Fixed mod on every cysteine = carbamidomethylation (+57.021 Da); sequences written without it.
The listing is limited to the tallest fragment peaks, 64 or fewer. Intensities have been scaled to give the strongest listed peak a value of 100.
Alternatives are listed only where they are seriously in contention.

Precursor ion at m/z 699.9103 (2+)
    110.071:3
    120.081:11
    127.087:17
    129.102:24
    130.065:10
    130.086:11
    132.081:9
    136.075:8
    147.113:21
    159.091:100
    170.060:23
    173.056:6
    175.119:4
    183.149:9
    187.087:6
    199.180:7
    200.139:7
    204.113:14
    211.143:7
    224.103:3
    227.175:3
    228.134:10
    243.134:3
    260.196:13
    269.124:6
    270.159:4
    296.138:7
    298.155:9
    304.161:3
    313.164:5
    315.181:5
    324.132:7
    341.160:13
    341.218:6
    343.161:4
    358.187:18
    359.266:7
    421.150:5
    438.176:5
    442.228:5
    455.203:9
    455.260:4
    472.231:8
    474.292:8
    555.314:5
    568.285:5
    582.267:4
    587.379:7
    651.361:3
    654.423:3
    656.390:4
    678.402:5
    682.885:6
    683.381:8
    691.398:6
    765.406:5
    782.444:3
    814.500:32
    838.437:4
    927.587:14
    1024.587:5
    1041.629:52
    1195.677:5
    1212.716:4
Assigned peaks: 147.113 [y1] | 260.196 [y2] | 359.266 [y3] | 474.292 [y4] | 587.379 [y5] | 814.500 [y7] | 927.587 [y8] | 1041.629 [y9] | 358.187 [b2] | 472.231 [b3] | 129.102 [y1-H2O] | 130.086 [y1-NH3] | 341.160 [b2-NH3] | 455.203 [b3-NH3] | 568.285 [b4-NH3] | 691.398 [parent-NH3++] | 199.180 [internal LL-CO] | 200.139 [internal NL-CO] | 227.175 [internal LL] | 228.134 [internal NL] | 341.218 [internal NLL] | 343.161 [internal NLD] | 442.228 [internal NLDV] | 455.260 [internal NLLN] | 159.091 [imm W]
Peptide: WK[Carbamyl]NLLNLDVIK
Probability: 0.65
Competing matches: [Carbamyl]-WKNLLNLDVIK (prob. 0.35)
From protein: WD repeat-containing protein 36 (WDR36, Q8NI36)
Residues: 706-716
Neutral mass: 1397.806 Da

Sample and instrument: Taxon: Homo sapiens. Recorded for this sample: strain: LoVo. Proteolytic enzyme: trypsin. Frag. method: HCD.